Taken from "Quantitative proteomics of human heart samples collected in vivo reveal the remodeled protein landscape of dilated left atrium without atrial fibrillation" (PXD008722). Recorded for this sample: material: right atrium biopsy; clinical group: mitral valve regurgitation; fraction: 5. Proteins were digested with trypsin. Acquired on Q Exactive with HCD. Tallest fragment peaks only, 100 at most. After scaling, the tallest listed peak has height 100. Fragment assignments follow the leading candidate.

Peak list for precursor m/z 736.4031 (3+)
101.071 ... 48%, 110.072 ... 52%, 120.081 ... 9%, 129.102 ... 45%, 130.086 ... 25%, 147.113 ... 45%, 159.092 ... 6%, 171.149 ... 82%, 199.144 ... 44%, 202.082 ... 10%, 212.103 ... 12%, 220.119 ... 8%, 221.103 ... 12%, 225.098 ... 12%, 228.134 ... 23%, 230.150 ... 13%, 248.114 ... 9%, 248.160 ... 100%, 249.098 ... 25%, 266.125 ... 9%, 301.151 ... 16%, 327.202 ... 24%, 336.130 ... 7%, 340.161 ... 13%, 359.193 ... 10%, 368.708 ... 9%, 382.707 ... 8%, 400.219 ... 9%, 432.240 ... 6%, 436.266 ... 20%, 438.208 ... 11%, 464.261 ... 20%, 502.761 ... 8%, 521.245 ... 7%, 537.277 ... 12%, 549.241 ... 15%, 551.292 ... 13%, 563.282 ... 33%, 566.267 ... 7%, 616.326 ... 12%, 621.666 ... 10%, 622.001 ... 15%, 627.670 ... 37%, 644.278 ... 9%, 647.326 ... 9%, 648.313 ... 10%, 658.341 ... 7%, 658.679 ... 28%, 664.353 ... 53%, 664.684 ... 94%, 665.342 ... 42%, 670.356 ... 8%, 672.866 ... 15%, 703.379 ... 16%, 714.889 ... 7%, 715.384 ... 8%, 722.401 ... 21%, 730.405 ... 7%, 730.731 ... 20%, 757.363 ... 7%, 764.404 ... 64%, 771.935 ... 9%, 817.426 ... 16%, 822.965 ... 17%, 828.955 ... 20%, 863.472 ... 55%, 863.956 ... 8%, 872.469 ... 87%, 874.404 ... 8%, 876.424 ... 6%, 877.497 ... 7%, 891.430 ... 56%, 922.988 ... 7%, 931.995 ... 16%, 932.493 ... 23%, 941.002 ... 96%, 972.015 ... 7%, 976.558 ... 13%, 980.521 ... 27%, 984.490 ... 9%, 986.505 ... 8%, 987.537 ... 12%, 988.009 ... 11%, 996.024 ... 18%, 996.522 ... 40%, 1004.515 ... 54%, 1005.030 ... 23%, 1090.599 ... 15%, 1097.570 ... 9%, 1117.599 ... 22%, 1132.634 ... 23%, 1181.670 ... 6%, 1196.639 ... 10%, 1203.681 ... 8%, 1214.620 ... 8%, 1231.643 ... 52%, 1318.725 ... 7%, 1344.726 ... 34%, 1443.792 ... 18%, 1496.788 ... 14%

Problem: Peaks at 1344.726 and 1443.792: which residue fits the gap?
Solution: Gap 99.066: valine (V), residue mass 99.068.

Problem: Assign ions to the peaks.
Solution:
ion	m/z
y1 +K	147.113
y2 +T	248.160
y4 +WE	563.282
y7 +GRD	891.430
y8 +I	1004.515
y8++	502.761
y9 +L	1117.599
y10 +N	1231.643
y10++	616.326
y11 +I	1344.726
y11++	672.866
y12 +V	1443.792
y12++	722.401
y13++ +V	771.935
y14++ +N	828.955
y15++ +S	872.469
y16++ +H	941.002
y16+++	627.670
y17++ +Q	1005.030
y17+++	670.356
y18+++ +V	703.379
b2 +VV	199.144
b3 +Q	327.202
b4 +H	464.261
b5 +S	551.292
b6 +N	665.342
b7 +V	764.404
b7++	382.707
b8 +V	863.472
b8++	432.240
b9 +I	976.558
b10 +N	1090.599
b11 +L	1203.681
b15++	822.965
b17++ +WE	980.521
y1-H2O	129.102
y1-NH3	130.086
y2-H2O	230.150
y3-H2O	359.193
y7-NH3	874.404
y8-H2O	986.505
y10-NH3	1214.620
y11-NH3++	664.353
y15-NH3++	863.956
y16-H2O++	931.995
y16-NH3++	932.493
y17-H2O++	996.024
y17-NH3++	996.522
b6-H2O	647.326
b6-NH3	648.313
b17-NH3++	972.015
a2	171.149
a4	436.266
precursor-H2O+++	730.405
precursor-NH3+++	730.731
int. SN	202.082
int. HS	225.098
int. VQ	228.134
int. QH	266.125
int. SNV	301.151
int. SNVV	400.219
int. HSNV	438.208
immonium Q	101.071
immonium H	110.072
immonium W	159.092

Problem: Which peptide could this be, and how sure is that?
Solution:
1. VVQHSNVVINLIGRDWETK, 99%